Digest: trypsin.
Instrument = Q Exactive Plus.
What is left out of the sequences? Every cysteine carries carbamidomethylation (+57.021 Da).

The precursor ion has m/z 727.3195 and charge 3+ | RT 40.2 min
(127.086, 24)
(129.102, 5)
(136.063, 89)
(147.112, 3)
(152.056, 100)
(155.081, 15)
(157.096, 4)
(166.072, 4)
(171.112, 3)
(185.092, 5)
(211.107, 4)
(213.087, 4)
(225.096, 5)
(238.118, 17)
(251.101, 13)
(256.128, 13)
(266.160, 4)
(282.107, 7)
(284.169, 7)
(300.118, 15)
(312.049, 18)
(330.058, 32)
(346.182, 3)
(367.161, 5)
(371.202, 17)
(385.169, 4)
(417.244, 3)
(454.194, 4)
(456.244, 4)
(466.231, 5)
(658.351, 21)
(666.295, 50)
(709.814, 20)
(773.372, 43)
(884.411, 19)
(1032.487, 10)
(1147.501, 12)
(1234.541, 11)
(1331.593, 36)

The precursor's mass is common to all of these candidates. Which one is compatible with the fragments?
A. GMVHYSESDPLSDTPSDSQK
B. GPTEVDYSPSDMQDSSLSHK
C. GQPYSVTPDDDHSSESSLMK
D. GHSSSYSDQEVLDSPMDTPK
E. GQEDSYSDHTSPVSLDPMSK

Candidate B. In terms of matched b and y ions, the counts are 1 for A, 14 for B, 1 for C, 1 for D and 1 for E.

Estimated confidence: 99%
Annotation: 666.295 is y(12)++ | 773.372 is y(7) | 1331.593 is y(12) | 127.086 is a(2) | 658.351 is y(6) | 709.814 is y(13)++ | 884.411 is y(8)-NH3 | 238.118 is b(3)-H2O | 371.202 is y(3) | 155.081 is b(2) | 300.118 is int PSD | 251.101 is int YS | 256.128 is b(3) | 1147.501 is y(10) | 1234.541 is y(11) | 1032.487 is y(9) | 282.107 is int PSD-H2O | 284.169 is y(2) | 129.102 is y(1)-H2O | 225.096 is int SH | 466.231 is b(5)-H2O | 367.161 is b(4)-H2O | 185.092 is int SP | 266.160 is y(2)-H2O | 157.096 is int SP-CO | 385.169 is b(4) | 147.112 is y(1)